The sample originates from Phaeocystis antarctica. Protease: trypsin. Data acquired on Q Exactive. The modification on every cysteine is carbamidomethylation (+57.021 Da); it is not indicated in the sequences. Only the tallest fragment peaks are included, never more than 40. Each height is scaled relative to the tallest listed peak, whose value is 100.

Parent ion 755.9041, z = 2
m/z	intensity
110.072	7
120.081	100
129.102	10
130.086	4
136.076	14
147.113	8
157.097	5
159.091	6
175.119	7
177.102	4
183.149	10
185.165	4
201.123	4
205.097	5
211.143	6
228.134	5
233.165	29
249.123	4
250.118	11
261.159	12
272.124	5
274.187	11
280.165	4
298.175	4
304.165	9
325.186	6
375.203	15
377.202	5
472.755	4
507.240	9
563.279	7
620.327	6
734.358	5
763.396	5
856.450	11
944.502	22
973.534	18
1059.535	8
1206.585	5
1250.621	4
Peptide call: FINYPISLWTEK (confidence 99%)
PTMs: none; Chemical formula: C74H107N15O19; Theoretical neutral mass: 1509.7868 Da; Mass error: +4.6 ppm; Intensity explained: 64%; Bond coverage: 7 of 11; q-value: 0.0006; Stretches of unproven order: F1-I2, P5-I6, S7-L8, T10-E11
Peak identities: 120.081 is imm F; 129.102 is y1-H2O; 130.086 is y1-NH3; 136.076 is imm Y; 147.113 is y1; 159.091 is imm W; 183.149 is int PI-CO; 201.123 is int IS; 211.143 is int PI; 228.134 is int IN; 233.165 is a2; 261.159 is b2; 280.165 is int PIS-H2O; 298.175 is int PIS; 375.203 is b3; 377.202 is y3; 563.279 is y4; 763.396 is y6; 973.534 is y8